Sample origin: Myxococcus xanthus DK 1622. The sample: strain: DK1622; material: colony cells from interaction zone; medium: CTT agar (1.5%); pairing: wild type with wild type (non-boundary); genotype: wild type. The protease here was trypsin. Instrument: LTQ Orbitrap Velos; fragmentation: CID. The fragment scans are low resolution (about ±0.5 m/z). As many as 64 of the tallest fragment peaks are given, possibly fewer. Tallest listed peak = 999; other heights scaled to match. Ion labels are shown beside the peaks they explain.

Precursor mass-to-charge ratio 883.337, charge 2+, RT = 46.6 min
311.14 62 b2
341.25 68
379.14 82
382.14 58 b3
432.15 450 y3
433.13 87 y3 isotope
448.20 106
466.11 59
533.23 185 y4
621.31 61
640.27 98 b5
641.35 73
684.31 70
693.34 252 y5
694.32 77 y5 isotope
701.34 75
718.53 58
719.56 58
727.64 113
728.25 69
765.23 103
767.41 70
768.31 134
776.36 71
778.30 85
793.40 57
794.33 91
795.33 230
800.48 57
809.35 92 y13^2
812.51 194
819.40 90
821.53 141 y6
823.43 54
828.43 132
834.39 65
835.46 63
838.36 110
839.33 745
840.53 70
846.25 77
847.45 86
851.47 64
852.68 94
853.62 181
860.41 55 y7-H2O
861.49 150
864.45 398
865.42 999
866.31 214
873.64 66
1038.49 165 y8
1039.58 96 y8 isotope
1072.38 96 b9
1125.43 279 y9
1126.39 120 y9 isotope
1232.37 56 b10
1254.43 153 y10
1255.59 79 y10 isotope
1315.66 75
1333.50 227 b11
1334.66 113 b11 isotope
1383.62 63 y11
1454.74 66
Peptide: FYAEESC[Carbamidomethyl]GQC[Carbamidomethyl]TPC[Carbamidomethyl]R at M+1
How sure: highly likely, 90%
Not ruled out: none in contention
PTMs: carbamidomethylation on C7, carbamidomethylation on C10 and carbamidomethylation on C13 | Formula: C71H105N21O26S3 | Backbone bonds with an ion: 10 of 13 | Neutral mass: 1764.659 Da (M+1 peak) | Order taken from the database: C7-G8, P12-R14